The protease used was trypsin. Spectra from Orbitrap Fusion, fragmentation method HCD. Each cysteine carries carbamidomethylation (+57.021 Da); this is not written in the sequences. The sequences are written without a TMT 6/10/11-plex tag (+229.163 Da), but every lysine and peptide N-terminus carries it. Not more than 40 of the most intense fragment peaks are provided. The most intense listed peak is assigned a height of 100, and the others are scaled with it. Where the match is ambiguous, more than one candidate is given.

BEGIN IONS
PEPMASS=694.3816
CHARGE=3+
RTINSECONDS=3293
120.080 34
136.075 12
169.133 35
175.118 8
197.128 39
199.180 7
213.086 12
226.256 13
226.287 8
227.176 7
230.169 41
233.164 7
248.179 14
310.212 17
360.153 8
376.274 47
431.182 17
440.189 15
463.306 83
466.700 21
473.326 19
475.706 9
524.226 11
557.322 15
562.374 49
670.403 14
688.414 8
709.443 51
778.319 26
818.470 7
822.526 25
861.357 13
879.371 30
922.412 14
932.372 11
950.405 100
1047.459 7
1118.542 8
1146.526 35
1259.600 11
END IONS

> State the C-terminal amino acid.
Lysine, K.

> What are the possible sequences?
CGSEDTAPVIIFVSK
Assignment confidence: 0.99
Other possibilities: none

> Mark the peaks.
376.27 [y1] | 463.31 [y2] | 562.37 [y3] | 709.44 [y4] | 822.53 [y5] | 778.32 [b5] | 879.37 [b6] | 950.41 [b7] | 1047.46 [b8] | 1146.53 [b9] | 1259.60 [b10] | 861.36 [b6-H2O] | 922.41 [a7] | 169.13 [int(PV-CO)] | 197.13 [int(PV)] | 199.18 [int(II-CO)] | 227.18 [int(II)] | 310.21 [int(PVI)] | 120.08 [Imm-F] | 230.17 [whole tag]

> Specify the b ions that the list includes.
b5, b6, b7, b8, b9 and b10.

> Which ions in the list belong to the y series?
y1, y2, y3, y4 and y5.

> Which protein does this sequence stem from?
Elongation factor-like GTPase 1 (EFL1, Q7Z2Z2), residues 402 to 416.